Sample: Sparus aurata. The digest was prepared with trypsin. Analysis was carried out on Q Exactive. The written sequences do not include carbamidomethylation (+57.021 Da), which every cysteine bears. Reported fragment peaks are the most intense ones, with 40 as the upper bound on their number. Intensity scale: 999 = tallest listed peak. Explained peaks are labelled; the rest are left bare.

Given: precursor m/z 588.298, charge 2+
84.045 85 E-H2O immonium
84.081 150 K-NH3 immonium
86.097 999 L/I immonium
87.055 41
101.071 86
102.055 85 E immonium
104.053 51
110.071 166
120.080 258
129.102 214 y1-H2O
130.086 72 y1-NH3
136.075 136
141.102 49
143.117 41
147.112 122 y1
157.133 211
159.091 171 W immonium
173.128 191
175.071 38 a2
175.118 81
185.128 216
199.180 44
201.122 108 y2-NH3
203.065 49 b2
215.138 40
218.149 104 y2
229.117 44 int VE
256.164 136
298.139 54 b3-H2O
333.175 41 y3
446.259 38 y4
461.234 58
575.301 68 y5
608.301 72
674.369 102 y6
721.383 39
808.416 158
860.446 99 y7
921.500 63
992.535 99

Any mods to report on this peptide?
No reportable modification.

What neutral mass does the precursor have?
1174.581 Da, the result of (m/z minus 1.00728) times 2.

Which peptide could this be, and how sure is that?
{"DSLWVELDAK": "very strong, 99%"}
Likely interfering peptide: ALALSLFGGEAK, 2+, precursor 588.84. Ions: b2 at 185.128, b3 at 256.164, y5 at 461.234, y6 at 608.301, y7 at 721.383, y8 at 808.416, y9 at 921.500, y10 at 992.535